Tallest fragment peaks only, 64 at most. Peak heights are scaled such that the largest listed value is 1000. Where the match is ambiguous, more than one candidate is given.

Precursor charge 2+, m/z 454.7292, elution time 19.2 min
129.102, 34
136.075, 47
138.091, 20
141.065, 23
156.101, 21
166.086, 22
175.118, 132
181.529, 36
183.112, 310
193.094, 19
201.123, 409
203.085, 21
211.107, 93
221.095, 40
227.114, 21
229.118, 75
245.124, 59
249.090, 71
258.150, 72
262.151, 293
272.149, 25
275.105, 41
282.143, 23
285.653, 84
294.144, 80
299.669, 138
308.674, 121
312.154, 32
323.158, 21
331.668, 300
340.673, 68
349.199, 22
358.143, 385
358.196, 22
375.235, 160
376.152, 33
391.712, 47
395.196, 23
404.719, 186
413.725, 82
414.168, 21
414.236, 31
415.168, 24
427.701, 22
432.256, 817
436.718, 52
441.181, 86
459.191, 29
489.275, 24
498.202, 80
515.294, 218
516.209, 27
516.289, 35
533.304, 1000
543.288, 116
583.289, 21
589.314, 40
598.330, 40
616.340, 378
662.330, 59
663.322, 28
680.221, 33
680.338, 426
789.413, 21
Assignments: [(175.118, "y1+ +R"), (262.151, "y2+ +S"), (375.235, "y3+ +L"), (432.256, "y4+ +G"), (533.304, "y5+ +T"), (680.338, "y6+ +M[Oxidation]"), (340.673, "y6++"), (229.118, "b2+ +EV"), (376.152, "b3+ +M[Oxidation]"), (245.124, "y2-NH3+"), (515.294, "y5-H2O+"), (258.150, "y5-H2O++"), (616.340, "y6-CH4SO+"), (662.330, "y6-H2O+"), (308.674, "y6-CH4SO++"), (331.668, "y6-H2O++"), (211.107, "b2-H2O+"), (312.154, "b3-CH4SO+"), (358.143, "b3-H2O+"), (459.191, "b4-H2O+"), (516.209, "b5-H2O+"), (201.123, "a2+"), (221.095, "internal M[Oxidation]T-CO"), (249.090, "internal M[Oxidation]T")]
Proposed peptides:
#1 EVM[Oxidation]TGLSR	0.99
Modifications: oxidation on M3
Calculated monoisotopic mass: 907.4433 Da
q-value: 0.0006
Stretches of unproven order: E1-V2

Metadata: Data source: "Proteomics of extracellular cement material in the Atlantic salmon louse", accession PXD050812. The sample is from Lepeophtheirus salmonis. Experimental condition: material: cement (egg string material); time: adult female; extract: SDS-PAGE gel band at 100 kDa. The digest was prepared with trypsin. Acquisition details: instrument Orbitrap Eclipse, fragmentation HCD.